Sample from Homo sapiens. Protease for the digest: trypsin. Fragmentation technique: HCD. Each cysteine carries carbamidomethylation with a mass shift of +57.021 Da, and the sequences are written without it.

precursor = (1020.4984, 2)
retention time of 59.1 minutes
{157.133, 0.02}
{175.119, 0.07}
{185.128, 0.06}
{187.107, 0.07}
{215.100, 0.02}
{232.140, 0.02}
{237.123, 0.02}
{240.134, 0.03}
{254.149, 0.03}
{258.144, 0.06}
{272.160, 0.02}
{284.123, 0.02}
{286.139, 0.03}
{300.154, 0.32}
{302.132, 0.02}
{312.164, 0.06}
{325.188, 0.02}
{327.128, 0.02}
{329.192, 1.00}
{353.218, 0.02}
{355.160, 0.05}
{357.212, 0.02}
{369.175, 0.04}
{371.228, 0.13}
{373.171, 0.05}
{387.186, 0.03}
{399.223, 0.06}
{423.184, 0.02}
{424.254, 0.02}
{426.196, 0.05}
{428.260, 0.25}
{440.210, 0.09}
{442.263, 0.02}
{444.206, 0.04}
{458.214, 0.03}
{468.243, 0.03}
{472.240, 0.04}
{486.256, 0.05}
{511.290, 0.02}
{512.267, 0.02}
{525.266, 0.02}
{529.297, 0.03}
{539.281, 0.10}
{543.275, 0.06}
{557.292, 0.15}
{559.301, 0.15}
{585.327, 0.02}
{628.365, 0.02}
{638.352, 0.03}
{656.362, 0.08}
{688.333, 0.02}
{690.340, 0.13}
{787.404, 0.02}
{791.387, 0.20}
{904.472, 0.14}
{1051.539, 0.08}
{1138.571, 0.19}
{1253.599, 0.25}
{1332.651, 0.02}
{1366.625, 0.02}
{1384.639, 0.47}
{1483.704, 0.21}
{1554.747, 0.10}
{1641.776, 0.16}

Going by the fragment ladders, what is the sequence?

The precursor sits at m/z 1020.4984 with charge 2+, so the neutral mass is 2038.982 Da.

Beginning at water plus a proton (19.018), read the y ions from the C-terminus:
y1 175.119: +156.101 = R
y2 232.140: +57.021 = G
y3 329.192: +97.052 = P
y4 428.260: +99.068 = V
y5 559.301: +131.041 = M
y6 690.340: +131.039 = M
y7 791.387: +101.047 = T
y8 904.472: +113.085 = L/I
y9 1051.539: +147.067 = F
y10 1138.571: +87.032 = S
y11 1253.599: +115.028 = D
y12 1384.639: +131.040 = M
y13 1483.704: +99.065 = V
y14 1554.747: +71.043 = A
y15 1641.776: +87.029 = S
Mass difference, last y ion to MH+: 398.21 = an open gap

b series, N-terminal residue first, counted from a proton (1.007):
b2 185.128: +184.121 = possibly A + L/I
b3 300.154: +115.026 = D
b4 399.223: +99.069 = V
b5 486.256: +87.033 = S
b6 557.292: +71.036 = A
b7 656.362: +99.070 = V
b8 787.404: +131.042 = M

These steps get as far as [gap 184.121]DVSAVMDSFLTMMVPGR, leaving the gaps open. Mass does not tell L from I, so L stands for either.

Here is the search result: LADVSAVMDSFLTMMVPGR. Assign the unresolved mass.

LA accounts for the 184.121 gap (calc. 184.121).
The peptide's calculated mass is 2038.989 Da.

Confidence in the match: near certain
Explained peaks: 175.119 is y1, 232.140 is y2, 329.192 is y3, 428.260 is y4, 559.301 is y5, 690.340 is y6, 791.387 is y7, 904.472 is y8, 1051.539 is y9, 1138.571 is y10, 1253.599 is y11, 1384.639 is y12, 1483.704 is y13, 1554.747 is y14, 1641.776 is y15, 185.128 is b2, 300.154 is b3, 399.223 is b4, 486.256 is b5, 557.292 is b6, 656.362 is b7, 787.404 is b8, 312.164 is y3-NH3, 1366.625 is y12-H2O, 468.243 is b5-H2O, 539.281 is b6-H2O, 638.352 is b7-H2O, 1332.651 is b13-H2O, 157.133 is a2, 272.160 is a3, 371.228 is a4, 529.297 is a6, 628.365 is a7, 187.107 is internal VS, 215.100 is internal DV, 240.134 is internal VSA-H2O, 254.149 is internal VPG, 258.144 is internal VSA, 284.123 is internal DVS-H2O, 286.139 is internal ADV, 302.132 is internal DVS, 357.212 is internal VSAV, 373.171 is internal ADVS